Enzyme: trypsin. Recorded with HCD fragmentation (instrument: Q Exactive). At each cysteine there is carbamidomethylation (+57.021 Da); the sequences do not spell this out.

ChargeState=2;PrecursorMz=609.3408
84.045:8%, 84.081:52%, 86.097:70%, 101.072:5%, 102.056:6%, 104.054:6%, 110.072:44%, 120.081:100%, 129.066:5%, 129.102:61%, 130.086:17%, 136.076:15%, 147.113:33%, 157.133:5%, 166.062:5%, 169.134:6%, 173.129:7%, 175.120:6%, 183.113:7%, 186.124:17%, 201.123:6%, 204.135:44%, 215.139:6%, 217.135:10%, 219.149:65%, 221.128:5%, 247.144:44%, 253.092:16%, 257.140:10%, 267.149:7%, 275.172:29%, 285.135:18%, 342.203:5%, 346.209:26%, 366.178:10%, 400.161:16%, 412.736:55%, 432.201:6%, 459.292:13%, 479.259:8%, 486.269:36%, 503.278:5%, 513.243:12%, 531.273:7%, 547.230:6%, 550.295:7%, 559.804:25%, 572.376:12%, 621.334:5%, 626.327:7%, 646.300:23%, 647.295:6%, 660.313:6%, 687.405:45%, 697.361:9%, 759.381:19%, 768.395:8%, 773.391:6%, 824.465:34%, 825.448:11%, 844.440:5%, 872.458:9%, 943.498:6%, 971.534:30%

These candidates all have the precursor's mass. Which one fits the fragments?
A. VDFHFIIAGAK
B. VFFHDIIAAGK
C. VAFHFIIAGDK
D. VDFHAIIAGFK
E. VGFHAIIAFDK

It's B: VFFHDIIAAGK.

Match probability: 99%
Assigned peaks:
* 84.081 = immonium K-NH3
* 86.097 = immonium L/I
* 101.072 = internal AG-CO
* 110.072 = immonium H
* 120.081 = immonium F
* 129.066 = internal AG
* 129.102 = y1-H2O+
* 130.086 = y1-NH3+
* 147.113 = y1+
* 186.124 = y2-H2O+
* 204.135 = y2+
* 219.149 = a2+
* 247.144 = b2+
* 253.092 = internal HD
* 257.140 = internal FH-CO
* 275.172 = y3+
* 285.135 = internal FH
* 342.203 = internal DII
* 346.209 = y4+
* 366.178 = internal HDI
* 400.161 = internal FHD
* 412.736 = y8++
* 432.201 = internal FFH
* 459.292 = y5+
* 479.259 = internal HDII
* 486.269 = y9++
* 503.278 = a4+
* 513.243 = internal FHDI
* 531.273 = b4+
* 547.230 = internal FFHD
* 559.804 = y10++
* 572.376 = y6+
* 646.300 = b5+
* 687.405 = y7+
* 759.381 = b6+
* 824.465 = y8+
* 943.498 = b8+
* 971.534 = y9+